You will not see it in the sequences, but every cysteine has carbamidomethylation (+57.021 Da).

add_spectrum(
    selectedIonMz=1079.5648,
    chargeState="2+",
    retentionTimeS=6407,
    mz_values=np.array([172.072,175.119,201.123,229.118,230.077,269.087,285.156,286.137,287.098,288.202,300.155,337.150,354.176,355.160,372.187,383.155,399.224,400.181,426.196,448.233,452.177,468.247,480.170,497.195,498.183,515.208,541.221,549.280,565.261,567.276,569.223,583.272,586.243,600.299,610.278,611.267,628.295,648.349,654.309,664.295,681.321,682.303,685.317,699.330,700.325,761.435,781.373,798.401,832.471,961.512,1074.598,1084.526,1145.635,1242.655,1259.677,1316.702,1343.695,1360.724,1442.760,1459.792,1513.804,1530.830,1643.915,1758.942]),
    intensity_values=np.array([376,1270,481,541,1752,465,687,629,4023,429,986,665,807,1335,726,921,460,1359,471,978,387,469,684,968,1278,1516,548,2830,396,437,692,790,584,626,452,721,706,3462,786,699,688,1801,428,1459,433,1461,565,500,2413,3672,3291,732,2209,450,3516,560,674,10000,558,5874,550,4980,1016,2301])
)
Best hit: DNGIDLAVTNAIEAIVTCLR (confident)
Molecular formula: C91H156N26O32S
Theoretical neutral mass: 2157.1100 Da
Precursor error: +2.4 ppm
Matched intensity: 87%
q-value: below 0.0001
Order not shown by the fragments: D1-N2
Peak assignments: 172.072 = internal NG, 175.119 = y1, 201.123 = internal VT, 229.118 = internal ID, 230.077 = b2, 269.087 = b3-H2O, 285.156 = internal NGI, 286.137 = internal GID, 287.098 = b3, 288.202 = y2, 300.155 = internal DLA, 372.187 = a4, 383.155 = b4-NH3, 399.224 = internal GIDL, 400.181 = b4, 448.233 = y3, 497.195 = b5-H2O, 498.183 = b5-NH3, 515.208 = b5, 549.280 = y4, 600.299 = a6, 610.278 = b6-H2O, 611.267 = b6-NH3, 628.295 = b6, 648.349 = y5, 681.321 = b7-H2O, 682.303 = b7-NH3, 699.330 = b7, 761.435 = y6, 781.373 = b8-NH3, 798.401 = b8, 832.471 = y7, 961.512 = y8, 1074.598 = y9, 1084.526 = b11, 1145.635 = y10, 1242.655 = y11-NH3, 1259.677 = y11, 1343.695 = y12-NH3, 1360.724 = y12, 1442.760 = y13-NH3, 1459.792 = y13, 1513.804 = y14-NH3, 1530.830 = y14, 1643.915 = y15, 1758.942 = y16

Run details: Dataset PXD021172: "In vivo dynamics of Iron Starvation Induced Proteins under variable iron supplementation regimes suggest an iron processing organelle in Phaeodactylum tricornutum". The material is from Phaeodactylum tricornutum. Proteins were subjected to digestion with trypsin. Instrument for these spectra: Q Exactive Plus.